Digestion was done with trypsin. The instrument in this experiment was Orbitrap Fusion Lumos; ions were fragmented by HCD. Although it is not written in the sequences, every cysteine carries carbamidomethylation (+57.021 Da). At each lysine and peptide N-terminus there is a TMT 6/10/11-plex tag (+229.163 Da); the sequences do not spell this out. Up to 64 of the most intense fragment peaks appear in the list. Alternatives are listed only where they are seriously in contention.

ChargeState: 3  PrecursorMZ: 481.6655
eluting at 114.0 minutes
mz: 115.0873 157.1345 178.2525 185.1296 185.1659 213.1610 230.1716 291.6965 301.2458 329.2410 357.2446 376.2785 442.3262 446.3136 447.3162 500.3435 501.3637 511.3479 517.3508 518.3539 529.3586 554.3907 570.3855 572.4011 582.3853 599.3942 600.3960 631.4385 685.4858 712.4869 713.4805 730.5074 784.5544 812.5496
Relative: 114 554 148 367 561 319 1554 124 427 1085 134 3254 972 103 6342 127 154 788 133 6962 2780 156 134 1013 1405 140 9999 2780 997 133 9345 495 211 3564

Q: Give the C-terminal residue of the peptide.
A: Lysine, written K.

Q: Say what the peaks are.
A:
mz,ion
376.2785,y1
447.3162,y2
518.3539,y3
631.4385,y4
730.5074,y5
329.2410,b1
442.3262,b2
529.3586,b3
600.3960,b4
713.4805,b5
812.5496,b6
500.3435,y3-H2O
357.2446,y5-NH3 2+
511.3479,b3-H2O
582.3853,b4-H2O
301.2458,a1
501.3637,a3
572.4011,a4
685.4858,a5
784.5544,a6
157.1345,internal AI-CO
185.1296,internal AI
185.1659,internal IV-CO
213.1610,internal IV
230.1716,tag ion

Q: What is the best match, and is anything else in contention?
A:
1. VLSAIVLAAK (confidence 99%)

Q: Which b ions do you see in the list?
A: b1, b2, b3, b4, b5 and b6.

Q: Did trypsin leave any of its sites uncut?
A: Zero missed sites.

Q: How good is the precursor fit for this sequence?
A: From the calculated m/z, 481.6619, an error of +7.5 ppm follows.